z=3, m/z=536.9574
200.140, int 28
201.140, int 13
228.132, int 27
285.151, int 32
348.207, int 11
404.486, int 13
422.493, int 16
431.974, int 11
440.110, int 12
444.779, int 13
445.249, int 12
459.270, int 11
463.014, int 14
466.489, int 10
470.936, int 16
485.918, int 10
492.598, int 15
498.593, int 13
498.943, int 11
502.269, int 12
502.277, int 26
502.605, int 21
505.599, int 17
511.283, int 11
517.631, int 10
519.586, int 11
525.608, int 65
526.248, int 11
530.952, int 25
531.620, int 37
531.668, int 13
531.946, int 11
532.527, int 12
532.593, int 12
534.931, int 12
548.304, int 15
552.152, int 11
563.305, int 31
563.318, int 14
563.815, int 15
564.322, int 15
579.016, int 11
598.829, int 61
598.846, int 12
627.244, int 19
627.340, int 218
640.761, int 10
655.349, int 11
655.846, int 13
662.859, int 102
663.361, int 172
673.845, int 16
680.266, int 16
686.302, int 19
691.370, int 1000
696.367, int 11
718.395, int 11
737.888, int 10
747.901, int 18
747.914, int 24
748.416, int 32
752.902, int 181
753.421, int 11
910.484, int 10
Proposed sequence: NLGAGAAQPLRDRAQA (prob. 0.99)
Chemical formula: C66H113N25O22
Monoisotopic mass: 1607.8492 Da
Error: +0.7 ppm
Backbone bonds with an ion: 8 of 15
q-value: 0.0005
Source protein: Apolipoprotein E (Apoe, P08226)
Measured neutral mass: 1607.850 Da
Order taken from the database: A7-D12, R13-A14, Q15-A16
Assignments: a2+ at 200.14, b2+ at 228.13, b3+ at 285.15, y4+ at 445.25, y15+++ at 498.94, parent-H2O+++ at 530.95, y10++ at 563.31, y11++ at 598.83, y12++ at 627.34, y13++ at 662.86, y14++ at 691.37, b14++ at 696.37, y15++ at 747.91, y15++ 13C at 748.42

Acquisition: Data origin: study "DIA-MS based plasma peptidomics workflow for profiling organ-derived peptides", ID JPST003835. Origin (species): Mus musculus. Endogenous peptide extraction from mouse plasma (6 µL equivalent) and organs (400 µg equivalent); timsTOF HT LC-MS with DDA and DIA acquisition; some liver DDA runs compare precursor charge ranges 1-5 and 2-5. Conditions of this sample: material: plasma; extract: endogenous peptide extract. The peptides were not produced by a protease digestion step. The instrument in this experiment was timsTOF HT.